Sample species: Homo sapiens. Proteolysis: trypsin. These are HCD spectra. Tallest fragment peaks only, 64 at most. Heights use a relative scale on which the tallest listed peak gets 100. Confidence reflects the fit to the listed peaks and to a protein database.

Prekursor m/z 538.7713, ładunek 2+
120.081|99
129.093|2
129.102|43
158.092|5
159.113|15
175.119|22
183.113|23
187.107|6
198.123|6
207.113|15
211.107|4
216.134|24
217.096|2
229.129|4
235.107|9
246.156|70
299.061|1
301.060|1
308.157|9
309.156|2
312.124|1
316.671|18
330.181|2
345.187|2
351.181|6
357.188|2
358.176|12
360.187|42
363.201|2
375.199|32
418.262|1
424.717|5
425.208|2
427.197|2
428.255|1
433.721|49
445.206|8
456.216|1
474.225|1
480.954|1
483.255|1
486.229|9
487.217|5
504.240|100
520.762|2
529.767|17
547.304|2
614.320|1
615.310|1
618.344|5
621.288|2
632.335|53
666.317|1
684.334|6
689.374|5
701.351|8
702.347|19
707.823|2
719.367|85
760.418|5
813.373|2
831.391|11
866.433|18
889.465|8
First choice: (-17.03)-QVFSKEEAR (99%)
Modified residues: cyclisation to pyroglutamate on the N-terminus | From protein: Cell division cycle-associated protein 3 (CDCA3, Q99618) | Location: 148-156 | Protein's organism: Homo sapiens | Order taken from the database: none
Peak labels: 120.081 = immonium F, 158.092 = y1-NH3, 175.119 = y1, 183.113 = a2, 198.123 = int(SK-H2O), 207.113 = int(FS-CO), 211.107 = b2, 216.134 = int(SK), 217.096 = int(FS-H2O), 229.129 = y2-NH3, 235.107 = int(FS), 246.156 = y2, 308.157 = y5-NH3++, 316.671 = y5++, 330.181 = a3, 351.181 = y6-H2O++, 357.188 = y3-H2O, 358.176 = b3, 360.187 = y6++, 363.201 = int(FSK), 375.199 = y3, 424.717 = y7-H2O++, 425.208 = y7-NH3++, 427.197 = b4-H2O, 433.721 = y7++, 445.206 = b4, 483.255 = y8++, 486.229 = y4-H2O, 487.217 = y4-NH3, 504.240 = y4, 529.767 = prec-H2O++, 614.320 = y5-H2O, 615.310 = y5-NH3, 632.335 = y5, 684.334 = b6-H2O, 701.351 = y6-H2O, 702.347 = b6, 719.367 = y6, 813.373 = b7-H2O, 831.391 = b7, 866.433 = y7